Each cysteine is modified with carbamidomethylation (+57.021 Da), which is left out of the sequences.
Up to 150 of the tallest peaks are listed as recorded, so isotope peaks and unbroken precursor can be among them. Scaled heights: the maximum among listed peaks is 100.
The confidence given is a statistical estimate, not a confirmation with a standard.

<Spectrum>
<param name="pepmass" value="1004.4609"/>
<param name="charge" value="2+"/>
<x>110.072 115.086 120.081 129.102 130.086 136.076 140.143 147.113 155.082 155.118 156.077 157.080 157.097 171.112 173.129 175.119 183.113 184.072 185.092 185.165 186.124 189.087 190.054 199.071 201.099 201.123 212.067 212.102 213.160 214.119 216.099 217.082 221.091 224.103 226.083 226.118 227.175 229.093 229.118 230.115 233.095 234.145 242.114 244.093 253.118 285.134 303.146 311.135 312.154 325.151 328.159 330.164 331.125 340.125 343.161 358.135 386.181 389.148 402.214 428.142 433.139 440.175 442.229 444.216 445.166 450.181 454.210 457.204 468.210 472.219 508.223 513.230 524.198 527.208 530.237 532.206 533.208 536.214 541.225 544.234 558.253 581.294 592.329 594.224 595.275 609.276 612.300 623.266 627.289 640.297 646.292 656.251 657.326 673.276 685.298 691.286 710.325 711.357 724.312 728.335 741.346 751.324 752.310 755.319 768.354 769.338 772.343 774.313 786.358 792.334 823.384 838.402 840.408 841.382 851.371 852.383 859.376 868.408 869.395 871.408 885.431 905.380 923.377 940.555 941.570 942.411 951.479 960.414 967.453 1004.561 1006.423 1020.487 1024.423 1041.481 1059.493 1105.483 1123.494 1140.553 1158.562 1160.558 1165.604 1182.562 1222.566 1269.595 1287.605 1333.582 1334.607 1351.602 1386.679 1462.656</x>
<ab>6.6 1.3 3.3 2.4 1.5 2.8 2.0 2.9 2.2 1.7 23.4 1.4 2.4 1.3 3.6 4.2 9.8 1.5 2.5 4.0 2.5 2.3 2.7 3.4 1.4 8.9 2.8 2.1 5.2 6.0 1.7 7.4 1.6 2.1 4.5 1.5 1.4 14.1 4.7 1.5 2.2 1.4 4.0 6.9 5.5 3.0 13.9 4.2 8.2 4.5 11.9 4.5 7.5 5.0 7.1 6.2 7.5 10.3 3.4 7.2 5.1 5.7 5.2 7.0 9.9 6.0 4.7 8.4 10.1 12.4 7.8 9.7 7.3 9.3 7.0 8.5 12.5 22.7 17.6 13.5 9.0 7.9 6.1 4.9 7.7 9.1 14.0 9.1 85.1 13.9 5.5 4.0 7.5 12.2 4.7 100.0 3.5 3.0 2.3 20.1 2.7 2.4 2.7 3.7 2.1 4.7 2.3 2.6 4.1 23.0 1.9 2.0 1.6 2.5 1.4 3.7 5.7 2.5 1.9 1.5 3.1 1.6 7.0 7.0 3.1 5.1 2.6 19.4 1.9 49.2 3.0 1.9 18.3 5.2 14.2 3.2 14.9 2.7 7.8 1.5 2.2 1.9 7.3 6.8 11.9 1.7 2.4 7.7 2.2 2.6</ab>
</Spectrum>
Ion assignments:
- y1 +H, 156.077
- y2 +F, 303.146
- y3 +M[Oxidation], 450.181
- y6 +PGS, 691.286
- y7 +T, 792.334
- y8 +M, 923.377
- y9 +T, 1024.423
- y10 +V, 1123.494
- y11 +V, 1222.566
- y12 +E, 1351.602
- b2 +LS, 201.123
- b3 +E, 330.164
- b5 +NN, 558.253
- b6 +V, 657.326
- b7 +E, 786.358
- b8 +V, 885.431
- y2-18, 285.134
- y3-64, 386.181
- y5-64, 530.237
- y6-64, 627.289
- y6-18, 673.276
- y7-64, 728.335
- y8-64, 859.376
- y9-18, 1006.423
- y10-64, 1059.493
- y10-18, 1105.483
- y11-64, 1158.562
- y12-64, 1287.605
- y12-18, 1333.582
- y13-64, 1386.679
- b2-18, 183.113
- b3-18, 312.154
- b5-17, 541.225
- b6-17, 640.297
- b7-18, 768.354
- b7-17, 769.338
- b8-17, 868.408
- a2, 173.129
- PGS-18 internal, 224.103
- PGS internal, 242.114
- NVE-18 internal, 325.151
- SEN internal, 331.125
- ENN-18 internal, 340.125
- NVE internal, 343.161
- ENN internal, 358.135
- PGSM[Oxidation] internal, 389.148
- NVEV internal, 442.229
- SENN internal, 445.166
- ENNV internal, 457.204
- PGSM[Oxidation]F internal, 536.214
- imm H, 110.072
- imm F, 120.081
- y1+i, 157.080
Proposed sequence: LSENNVEVVTMTPGSM[Oxidation]FH
Match confidence: firm, 98%
Mods: oxidation on M16 | Formula: C85H134N22O30S2 | Matched intensity: 56% | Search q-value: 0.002 | Precursor neutral mass: 2006.907 Da | Residues the ladder does not order: L1-S2, P13-S15

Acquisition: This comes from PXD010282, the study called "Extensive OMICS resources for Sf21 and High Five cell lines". The study's record names Spodoptera frugiperda and Trichoplusia ni. Protease for the digest: trypsin. Multiply charged fragments may be listed at their singly charged m/z, since the data were charge-deconvoluted.